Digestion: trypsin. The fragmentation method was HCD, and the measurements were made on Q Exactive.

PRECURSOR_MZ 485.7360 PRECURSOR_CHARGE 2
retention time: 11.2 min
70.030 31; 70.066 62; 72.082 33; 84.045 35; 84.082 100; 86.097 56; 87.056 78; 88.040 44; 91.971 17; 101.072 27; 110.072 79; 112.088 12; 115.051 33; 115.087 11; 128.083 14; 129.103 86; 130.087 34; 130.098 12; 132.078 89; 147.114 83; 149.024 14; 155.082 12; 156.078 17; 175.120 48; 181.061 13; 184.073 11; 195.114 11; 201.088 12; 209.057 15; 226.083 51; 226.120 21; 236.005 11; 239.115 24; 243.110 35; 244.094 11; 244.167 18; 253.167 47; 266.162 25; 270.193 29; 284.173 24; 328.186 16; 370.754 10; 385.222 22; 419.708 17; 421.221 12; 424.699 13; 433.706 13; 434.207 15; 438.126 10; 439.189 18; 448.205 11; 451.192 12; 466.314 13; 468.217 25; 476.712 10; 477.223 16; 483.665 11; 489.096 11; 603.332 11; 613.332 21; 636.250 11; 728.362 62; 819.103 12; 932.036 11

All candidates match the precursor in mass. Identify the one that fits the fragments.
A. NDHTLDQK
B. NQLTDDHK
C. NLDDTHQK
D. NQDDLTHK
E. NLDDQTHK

The answer is D. Compare the matched b and y ions: 1 for A, 4 for B, 1 for C, 6 for D and 3 for E.

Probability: 0.99
Peak identities: {"84.045": "Imm-Q-NH3", "84.082": "Imm-K-NH3", "86.097": "Imm-L/I", "87.056": "a1", "88.040": "Imm-D", "101.072": "Imm-Q", "110.072": "Imm-H", "129.103": "y1-H2O", "130.087": "y1-NH3", "147.114": "y1", "226.083": "b2-NH3", "243.110": "b2", "266.162": "y2-H2O", "284.173": "y2", "385.222": "y3", "419.708": "y7-H2O++", "477.223": "prec-NH3++", "613.332": "y5", "728.362": "y6"}